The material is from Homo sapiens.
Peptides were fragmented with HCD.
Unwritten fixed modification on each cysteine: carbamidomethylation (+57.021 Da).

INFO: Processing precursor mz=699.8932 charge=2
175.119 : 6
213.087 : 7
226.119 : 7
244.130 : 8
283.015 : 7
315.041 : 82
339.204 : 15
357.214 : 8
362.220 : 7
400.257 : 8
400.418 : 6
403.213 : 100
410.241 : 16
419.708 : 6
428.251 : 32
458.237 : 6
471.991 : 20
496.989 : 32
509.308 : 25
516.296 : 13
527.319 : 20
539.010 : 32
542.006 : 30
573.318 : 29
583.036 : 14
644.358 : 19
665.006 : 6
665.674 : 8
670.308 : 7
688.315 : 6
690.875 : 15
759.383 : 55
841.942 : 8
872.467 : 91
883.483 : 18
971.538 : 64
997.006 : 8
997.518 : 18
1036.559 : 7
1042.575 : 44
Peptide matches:
  AATLAVLDAGIPMR, confident, 99%
Modified residues: none
Mass error: +1.3 ppm
Intensity explained: 63%
Neutral mass: 1397.772 Da
Peak assignments: y1 (175.119), b3-H2O (226.119), b3 (244.130), b4-H2O (339.204), b4 (357.214), a5 (400.257), y3 (403.213), b5-H2O (410.241), b5 (428.251), b6-H2O (509.308), y4 (516.296), b6 (527.319), y5 (573.318), y6 (644.358), y7 (759.383), y8 (872.467), b10 (883.483), y9 (971.538), y10 (1042.575)